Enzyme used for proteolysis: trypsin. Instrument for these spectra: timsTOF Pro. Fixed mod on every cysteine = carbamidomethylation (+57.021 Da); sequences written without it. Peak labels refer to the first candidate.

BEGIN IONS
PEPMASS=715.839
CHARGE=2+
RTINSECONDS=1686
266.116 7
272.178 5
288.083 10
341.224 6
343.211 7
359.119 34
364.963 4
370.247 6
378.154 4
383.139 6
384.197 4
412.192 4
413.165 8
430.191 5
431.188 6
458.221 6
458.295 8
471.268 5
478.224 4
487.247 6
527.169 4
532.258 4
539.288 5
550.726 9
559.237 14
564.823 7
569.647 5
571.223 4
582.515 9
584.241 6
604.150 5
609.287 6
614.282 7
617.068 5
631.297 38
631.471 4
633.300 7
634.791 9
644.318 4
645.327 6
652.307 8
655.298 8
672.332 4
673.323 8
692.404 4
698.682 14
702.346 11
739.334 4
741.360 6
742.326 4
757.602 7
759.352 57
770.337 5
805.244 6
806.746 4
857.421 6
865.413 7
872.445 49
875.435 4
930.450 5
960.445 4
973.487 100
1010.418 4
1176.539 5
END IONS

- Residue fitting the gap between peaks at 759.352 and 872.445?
  The step is 113.093; leucine or isoleucine (L/I) has residue mass 113.084 and matches it.

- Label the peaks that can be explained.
  288.08: int GDD, 343.21: y3, 359.12: b4, 471.27: y4, 487.25: y8^2, 559.24: b6, 614.28: y5-NH3, 631.30: y5, 672.33: b7, 742.33: y6-NH3, 759.35: y6, 872.45: y7, 973.49: y8

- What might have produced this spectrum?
  AGDDVTLQCQAPR, firm

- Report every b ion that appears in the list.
  b4, b6 and b7.

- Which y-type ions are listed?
  y3, y4, y5, y6, y7 and y8.

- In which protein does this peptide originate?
  Ig-like domain-containing protein (A0A8C9XAZ0, Sander lucioperca), residues 32 to 44.